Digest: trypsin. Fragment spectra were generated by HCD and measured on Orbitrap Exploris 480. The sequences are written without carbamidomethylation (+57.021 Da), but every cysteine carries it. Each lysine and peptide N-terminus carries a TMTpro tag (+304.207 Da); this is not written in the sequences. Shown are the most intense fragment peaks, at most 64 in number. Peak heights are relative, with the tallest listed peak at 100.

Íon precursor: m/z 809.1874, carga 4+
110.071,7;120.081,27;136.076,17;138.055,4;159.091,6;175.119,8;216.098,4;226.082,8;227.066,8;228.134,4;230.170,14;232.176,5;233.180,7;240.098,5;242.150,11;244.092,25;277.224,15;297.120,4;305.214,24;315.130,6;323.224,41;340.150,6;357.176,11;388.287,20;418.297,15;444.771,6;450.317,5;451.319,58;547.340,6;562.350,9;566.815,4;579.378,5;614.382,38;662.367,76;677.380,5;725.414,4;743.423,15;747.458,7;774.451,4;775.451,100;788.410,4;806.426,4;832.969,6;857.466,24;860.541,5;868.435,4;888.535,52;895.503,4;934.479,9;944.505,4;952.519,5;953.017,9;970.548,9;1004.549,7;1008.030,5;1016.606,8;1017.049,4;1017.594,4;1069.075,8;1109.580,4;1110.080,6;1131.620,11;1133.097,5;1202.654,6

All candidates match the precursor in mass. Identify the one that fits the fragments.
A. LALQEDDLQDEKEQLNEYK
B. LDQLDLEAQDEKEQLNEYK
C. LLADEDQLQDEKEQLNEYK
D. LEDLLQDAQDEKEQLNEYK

Answer: D
Matched b and y ions: 8 for A, 9 for B, 8 for C and 14 for D.

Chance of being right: 0.99
Peak annotations: {"775.451": "b4", "662.367": "b3", "451.319": "y1", "888.535": "b5", "614.382": "y2", "244.092": "internal-QD", "857.466": "y4", "305.214": "cleaved tag", "136.076": "imm. Y", "743.423": "y3", "418.297": "b1", "1131.620": "b7", "242.150": "internal-LQ", "357.176": "internal-LQD", "970.548": "y5", "562.350": "internal-EK", "953.017": "y10 2+ M+1", "747.458": "a4", "1110.080": "y13 2+ M+1", "1202.654": "b8", "315.130": "internal-QDA", "547.340": "b2", "860.541": "a5", "952.519": "y10 2+", "1008.030": "y11-NH3 2+", "677.380": "internal-DEK", "725.414": "y3-H2O", "216.098": "internal-QD-CO", "1109.580": "y13 2+", "228.134": "internal-LN"}